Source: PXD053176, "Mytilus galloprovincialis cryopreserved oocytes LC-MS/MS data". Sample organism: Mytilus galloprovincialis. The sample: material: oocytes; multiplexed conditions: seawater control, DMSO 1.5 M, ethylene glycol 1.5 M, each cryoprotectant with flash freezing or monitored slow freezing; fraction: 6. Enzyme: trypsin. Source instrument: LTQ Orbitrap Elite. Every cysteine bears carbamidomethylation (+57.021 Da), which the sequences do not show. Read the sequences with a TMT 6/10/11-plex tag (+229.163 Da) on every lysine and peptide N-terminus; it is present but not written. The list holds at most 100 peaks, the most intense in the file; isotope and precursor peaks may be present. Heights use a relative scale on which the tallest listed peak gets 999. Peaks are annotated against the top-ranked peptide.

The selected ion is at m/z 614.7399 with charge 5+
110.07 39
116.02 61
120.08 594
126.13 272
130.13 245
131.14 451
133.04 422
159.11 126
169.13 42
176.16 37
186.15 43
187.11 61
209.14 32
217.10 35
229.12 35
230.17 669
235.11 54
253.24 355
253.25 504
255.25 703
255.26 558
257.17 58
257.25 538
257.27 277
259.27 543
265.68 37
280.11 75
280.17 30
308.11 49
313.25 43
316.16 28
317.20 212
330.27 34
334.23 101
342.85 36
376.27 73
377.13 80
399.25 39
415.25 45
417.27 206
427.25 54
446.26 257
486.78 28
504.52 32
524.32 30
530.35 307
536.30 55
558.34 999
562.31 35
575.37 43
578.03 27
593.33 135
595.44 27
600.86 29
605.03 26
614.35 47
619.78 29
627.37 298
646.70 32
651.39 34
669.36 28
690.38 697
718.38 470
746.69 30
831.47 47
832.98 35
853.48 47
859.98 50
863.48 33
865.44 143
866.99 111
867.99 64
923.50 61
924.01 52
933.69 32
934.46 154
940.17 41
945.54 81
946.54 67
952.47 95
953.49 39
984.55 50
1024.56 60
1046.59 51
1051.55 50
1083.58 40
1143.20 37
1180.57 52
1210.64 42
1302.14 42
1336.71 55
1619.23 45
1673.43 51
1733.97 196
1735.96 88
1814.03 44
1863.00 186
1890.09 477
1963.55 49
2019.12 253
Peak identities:
- 120.08: imm F
- 126.13: reporter ion
- 130.13: reporter ion
- 131.14: reporter ion
- 133.04: imm C(cam)
- 159.11: internal SV-CO
- 187.11: internal SV
- 217.10: internal FS-H2O
- 229.12: internal VE
- 230.17: cleaved tag
- 235.11: internal FS
- 280.11: internal CF-CO
- 308.11: internal CF
- 317.20: b_1
- 376.27: y_1
- 417.27: a_2
- 427.25: b_2-H2O
- 524.32: y_5^2
- 530.35: a_3
- 536.30: y_2
- 558.34: b_3
- 593.33: y_3
- 690.38: y_4
- 718.38: b_4
- 865.44: b_5
- 923.50: b_12-NH3^2
- 934.46: b_6-H2O
- 945.54: y_10^2
- 952.47: b_6
- 1051.55: b_7
- 1180.57: b_8
- 1336.71: y_7
- 1733.97: b_11
- 1863.00: b_12
- 1890.09: y_10
- 2019.12: y_11
Proposed peptides:
1) SQICFSVEPVKECKPGCK: 99%
Modifications: only the fixed ones
Error: -0.0 ppm
Share of listed intensity explained: 56%
Bond coverage: 14 of 17
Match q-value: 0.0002
Protein: Vitellogenin (MGAL_10B083961, A0A8B6F3S5)
Position in protein: 2475-2492
Organism: Mytilus galloprovincialis
Measured neutral mass: 3068.663 Da
Order taken from the database: Q2-I3, P9-K11